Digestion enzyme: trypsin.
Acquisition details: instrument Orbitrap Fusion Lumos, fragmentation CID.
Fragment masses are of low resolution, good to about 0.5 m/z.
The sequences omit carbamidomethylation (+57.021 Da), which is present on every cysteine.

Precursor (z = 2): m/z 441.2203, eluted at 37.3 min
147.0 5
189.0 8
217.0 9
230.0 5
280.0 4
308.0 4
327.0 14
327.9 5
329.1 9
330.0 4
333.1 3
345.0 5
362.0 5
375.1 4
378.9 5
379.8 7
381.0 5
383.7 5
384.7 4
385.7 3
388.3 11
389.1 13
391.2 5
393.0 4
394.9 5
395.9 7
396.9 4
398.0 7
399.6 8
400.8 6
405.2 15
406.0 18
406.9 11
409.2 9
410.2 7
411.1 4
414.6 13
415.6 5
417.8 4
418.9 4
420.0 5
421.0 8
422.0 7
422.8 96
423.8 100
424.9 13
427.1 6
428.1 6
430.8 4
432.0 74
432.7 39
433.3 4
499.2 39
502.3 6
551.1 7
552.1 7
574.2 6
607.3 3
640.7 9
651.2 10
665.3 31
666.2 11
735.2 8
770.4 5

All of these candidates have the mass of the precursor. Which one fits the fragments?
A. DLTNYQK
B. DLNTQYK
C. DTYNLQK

C. Tally of matched b and y ions: 7 for A, 4 for B and 10 for C.

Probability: 0.98
Explained peaks:
432.0	p-H2O++
665.3	y(5)
666.2	y(5) iso1
388.3	y(3)
217.0	b(2)
189.0	a(2)
735.2	b(6)
502.3	y(4)
147.0	y(1)
362.0	b(3)-H2O
607.3	b(5)